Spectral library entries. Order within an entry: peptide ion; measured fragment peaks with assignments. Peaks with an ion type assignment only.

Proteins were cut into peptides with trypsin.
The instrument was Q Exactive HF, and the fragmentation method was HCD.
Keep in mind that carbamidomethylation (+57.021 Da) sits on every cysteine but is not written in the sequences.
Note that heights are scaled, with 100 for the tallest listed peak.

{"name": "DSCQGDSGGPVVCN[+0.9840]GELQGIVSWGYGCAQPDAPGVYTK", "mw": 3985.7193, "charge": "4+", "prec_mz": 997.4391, "peaks": [[947.48,100,"y9"],[664.37,31,"y6"],[1159.47,19,"b12"],[1060.39,17,"b11"],[735.40,14,"y7"],[411.22,13,"y3"],[474.24,13,"y9^2"],[1363.63,11,"y13"],[1146.58,9,"y11"],[1583.72,9,"y15"],[1058.52,9,"y10-NH3"],[864.27,8,"b9"],[1075.55,7,"y10"],[1141.46,6,"b12-H2O"],[663.20,6,"b6"],[1042.39,6,"b11-H2O"],[1620.58,5,"b16"],[289.09,5,"CQ internal"],[850.43,5,"y8"],[462.13,5,"CN[+0.9840]GE internal"],[750.23,4,"b7"],[1319.50,4,"b13"],[846.25,4,"b9-H2O"],[345.09,4,"b3-H2O"],[491.15,4,"b4"],[1526.68,4,"y14"],[885.40,4,"y16^2"],[299.17,4,"LQG internal"],[548.17,3,"b5"],[1306.62,3,"y12"],[807.24,3,"b8"],[792.36,3,"y15^2"],[1733.68,3,"b17"],[284.12,3,"PDA internal"],[461.14,3,"CQGD internal"],[537.27,3,"PDAPGV internal"],[417.16,2,"GCAQ internal"],[789.24,2,"b8-H2O"],[529.27,2,"y10-H2O^2"],[363.10,2,"b3"],[360.13,2,"CAQ internal"],[1057.52,2,"y10-H2O"]]}
Estimated confidence: 95%

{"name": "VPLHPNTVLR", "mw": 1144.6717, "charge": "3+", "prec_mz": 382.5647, "peaks": [[699.41,100,"y6"],[110.07,79,"imm H"],[86.10,59,"imm L/I"],[418.74,29,"y7^2"],[348.20,28,"PLH internal"],[523.81,22,"y9^2"],[175.12,19,"y1"],[251.15,15,"LH internal"],[350.21,14,"y6^2"],[409.73,13,"y7-H2O^2"],[602.36,13,"y5"],[349.54,12,"y9^3"],[288.20,10,"y2"],[341.70,10,"y6-NH3^2"],[836.47,10,"y7"],[488.32,10,"y4"],[201.12,9,"TV internal"],[183.15,7,"PL-CO internal"],[169.13,6,"a2"],[173.13,5,"TV-CO internal"],[387.27,5,"y3"],[197.13,5,"b2"],[158.09,4,"y1-NH3"],[223.15,4,"LH-CO internal"],[341.20,4,"y6-H2O^2"],[211.14,4,"PL internal"],[475.29,4,"y8^2"]]}
Estimated confidence: 99%